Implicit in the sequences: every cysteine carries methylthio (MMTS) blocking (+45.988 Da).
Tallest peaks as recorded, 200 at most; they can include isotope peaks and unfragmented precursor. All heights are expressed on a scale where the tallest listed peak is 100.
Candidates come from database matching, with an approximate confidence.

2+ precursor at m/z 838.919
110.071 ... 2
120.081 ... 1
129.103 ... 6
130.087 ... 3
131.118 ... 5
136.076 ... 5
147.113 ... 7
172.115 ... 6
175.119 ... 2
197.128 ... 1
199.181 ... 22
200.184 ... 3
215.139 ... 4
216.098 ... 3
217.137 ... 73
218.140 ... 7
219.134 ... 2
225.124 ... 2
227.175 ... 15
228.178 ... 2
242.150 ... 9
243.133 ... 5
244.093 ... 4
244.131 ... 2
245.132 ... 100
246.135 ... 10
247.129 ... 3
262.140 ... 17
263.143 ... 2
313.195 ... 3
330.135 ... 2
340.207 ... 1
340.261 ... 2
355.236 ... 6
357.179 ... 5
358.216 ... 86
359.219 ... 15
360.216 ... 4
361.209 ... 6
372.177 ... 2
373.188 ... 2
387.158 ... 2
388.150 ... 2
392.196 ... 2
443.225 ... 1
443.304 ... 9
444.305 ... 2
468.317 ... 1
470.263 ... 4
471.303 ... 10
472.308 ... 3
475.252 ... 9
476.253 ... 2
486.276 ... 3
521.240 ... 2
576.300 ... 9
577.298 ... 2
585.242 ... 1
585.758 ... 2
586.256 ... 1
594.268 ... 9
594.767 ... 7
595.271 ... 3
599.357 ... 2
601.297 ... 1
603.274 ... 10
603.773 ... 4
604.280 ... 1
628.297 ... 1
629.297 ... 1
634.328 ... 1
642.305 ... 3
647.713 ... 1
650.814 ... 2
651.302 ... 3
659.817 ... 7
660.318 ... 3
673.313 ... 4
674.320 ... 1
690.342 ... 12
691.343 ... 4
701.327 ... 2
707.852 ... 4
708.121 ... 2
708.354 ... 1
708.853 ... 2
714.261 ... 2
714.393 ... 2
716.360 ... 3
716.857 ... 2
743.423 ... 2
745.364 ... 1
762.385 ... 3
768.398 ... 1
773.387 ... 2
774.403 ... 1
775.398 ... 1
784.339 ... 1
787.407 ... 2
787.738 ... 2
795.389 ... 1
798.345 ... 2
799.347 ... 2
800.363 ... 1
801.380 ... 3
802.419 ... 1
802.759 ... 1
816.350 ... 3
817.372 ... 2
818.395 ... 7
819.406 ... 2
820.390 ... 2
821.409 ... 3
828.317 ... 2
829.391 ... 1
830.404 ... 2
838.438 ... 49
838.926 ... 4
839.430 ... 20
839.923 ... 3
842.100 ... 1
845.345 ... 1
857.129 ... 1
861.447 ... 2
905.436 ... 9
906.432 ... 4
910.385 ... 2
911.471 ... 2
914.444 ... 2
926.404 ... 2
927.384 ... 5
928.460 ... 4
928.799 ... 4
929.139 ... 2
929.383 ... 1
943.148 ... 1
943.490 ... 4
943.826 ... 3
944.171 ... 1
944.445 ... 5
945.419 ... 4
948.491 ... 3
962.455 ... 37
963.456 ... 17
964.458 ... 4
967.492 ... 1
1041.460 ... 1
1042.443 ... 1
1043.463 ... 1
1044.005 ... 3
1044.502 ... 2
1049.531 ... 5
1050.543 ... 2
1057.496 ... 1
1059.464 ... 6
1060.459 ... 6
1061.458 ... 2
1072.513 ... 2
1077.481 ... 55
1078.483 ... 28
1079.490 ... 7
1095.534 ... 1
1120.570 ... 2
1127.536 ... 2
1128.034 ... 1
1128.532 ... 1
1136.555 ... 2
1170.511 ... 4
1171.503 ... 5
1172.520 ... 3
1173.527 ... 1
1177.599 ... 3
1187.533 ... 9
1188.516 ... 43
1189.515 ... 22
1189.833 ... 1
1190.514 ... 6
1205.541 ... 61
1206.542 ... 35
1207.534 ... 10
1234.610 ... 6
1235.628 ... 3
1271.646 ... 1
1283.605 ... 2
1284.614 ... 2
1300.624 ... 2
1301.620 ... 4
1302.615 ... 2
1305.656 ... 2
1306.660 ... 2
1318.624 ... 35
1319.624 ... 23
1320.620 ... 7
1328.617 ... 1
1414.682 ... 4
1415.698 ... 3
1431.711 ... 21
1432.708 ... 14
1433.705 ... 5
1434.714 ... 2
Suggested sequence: MILIQDGSQNTNVDK with an M+1 precursor
Probability correct: 0.90
Close rivals: none close
Modified residues: none
Formula: C69H118N20O26S
Calculated monoisotopic mass: 1674.8247 Da
Identified fragments:
129.103: y_1-H2O
130.087: y_1-NH3
147.113: y_1
199.181: int IL-CO
200.184: int IL-CO iso1
216.098: int SQ
217.137: a_2
218.140: a_2 iso1
227.175: int IL
228.178: int IL iso1
242.150: int IQ
244.093: int QD
244.131: y_2-H2O
245.132: b_2
246.135: b_2 iso1
262.140: y_2
263.143: y_2 iso1
340.207: b_3-H2O
340.261: int ILI
355.236: int LIQ
357.179: int IQD
358.216: b_3
359.219: b_3 iso1
361.209: y_3
443.304: a_4
444.305: a_4 iso1
468.317: int ILIQ
470.263: int LIQD
471.303: b_4
472.308: b_4 iso1
475.252: y_4
476.253: y_4 iso1
576.300: y_5
577.298: y_5 iso1
594.268: y_11-H2O 2+
594.767: y_11-H2O 2+ iso1
595.271: y_11-H2O 2+ iso2
599.357: b_5
603.274: y_11 2+
603.773: y_11 2+ iso1
604.280: y_11 2+ iso2
650.814: y_12-H2O 2+
651.302: y_12-NH3 2+
659.817: y_12 2+
660.318: y_12 2+ iso1
673.313: y_6-NH3
674.320: y_6-NH3 iso1
690.342: y_6
691.343: y_6 iso1
707.852: y_13-NH3 2+
708.354: y_13-NH3 2+ iso1
708.853: y_13-NH3 2+ iso2
714.393: b_6
716.360: y_13 2+
716.857: y_13 2+ iso1
801.380: y_7-NH3
818.395: y_7
905.436: y_8
906.432: y_8 iso1
944.445: y_9-H2O
945.419: y_9-NH3
962.455: y_9
963.456: y_9 iso1
964.458: y_9 iso2
1059.464: y_10-H2O
1060.459: y_10-NH3
1061.458: y_10-NH3 iso1
1077.481: y_10
1078.483: y_10 iso1
1079.490: y_10 iso2
1187.533: y_11-H2O
1188.516: y_11-NH3
1189.515: y_11-NH3 iso1
1190.514: y_11-NH3 iso2
1205.541: y_11
1206.542: y_11 iso1
1300.624: y_12-H2O
1301.620: y_12-H2O iso1
1302.615: y_12-H2O iso2
1318.624: y_12
1319.624: y_12 iso1
1320.620: y_12 iso2
1431.711: y_13
1432.708: y_13 iso1
1433.705: y_13 iso2
1434.714: y_13 iso3

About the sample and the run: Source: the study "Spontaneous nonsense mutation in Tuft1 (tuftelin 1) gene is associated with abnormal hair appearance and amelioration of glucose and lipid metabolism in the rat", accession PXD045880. Taxon: Rattus norvegicus. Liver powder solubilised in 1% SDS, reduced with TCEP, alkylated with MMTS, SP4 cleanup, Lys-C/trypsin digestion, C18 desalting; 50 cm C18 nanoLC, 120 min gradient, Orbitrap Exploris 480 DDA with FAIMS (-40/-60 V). Sample conditions: strain: BXH6 recombinant inbred; material: liver; genotype: Tuft1 nonsense mutant. Digestion was done with trypsin. Instrument used: Orbitrap Exploris 480. Fragmentation used: HCD.